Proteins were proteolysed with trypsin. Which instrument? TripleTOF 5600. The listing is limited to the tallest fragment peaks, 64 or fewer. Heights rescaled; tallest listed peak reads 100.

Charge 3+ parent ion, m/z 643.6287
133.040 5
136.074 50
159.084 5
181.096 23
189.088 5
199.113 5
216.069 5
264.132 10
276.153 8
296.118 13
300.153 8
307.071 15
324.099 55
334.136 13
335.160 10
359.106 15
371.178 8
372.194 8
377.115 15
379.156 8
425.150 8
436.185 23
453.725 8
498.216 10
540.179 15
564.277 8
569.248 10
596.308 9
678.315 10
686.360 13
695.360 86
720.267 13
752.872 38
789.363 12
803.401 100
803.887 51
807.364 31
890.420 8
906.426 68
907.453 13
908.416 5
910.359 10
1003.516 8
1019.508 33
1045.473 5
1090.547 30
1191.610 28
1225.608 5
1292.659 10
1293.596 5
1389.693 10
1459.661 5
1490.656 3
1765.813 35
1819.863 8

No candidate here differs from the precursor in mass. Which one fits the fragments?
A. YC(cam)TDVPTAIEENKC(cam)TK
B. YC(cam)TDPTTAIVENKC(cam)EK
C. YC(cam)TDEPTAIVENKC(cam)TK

Choice B, YC(cam)TDPTTAIVENKC(cam)EK.

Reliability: 99%
Peak labels:
imm. Y	136.074
y2	276.153
int. PTT	300.153
b2	324.099
int. C(cam)TD	377.115
b3	425.150
y3	436.185
y7^2+	453.725
b4	540.179
y4	564.277
y10^2+	596.308
y5	678.315
y12-H2O^2+	686.360
y12^2+	695.360
b6-H2O	720.267
y13^2+	752.872
y6-H2O	789.363
y14^2+	803.401
y6	807.364
y7	906.426
b8	910.359
y8	1019.508
y9	1090.547
y10	1191.610
y11	1292.659
y12	1389.693
y15	1765.813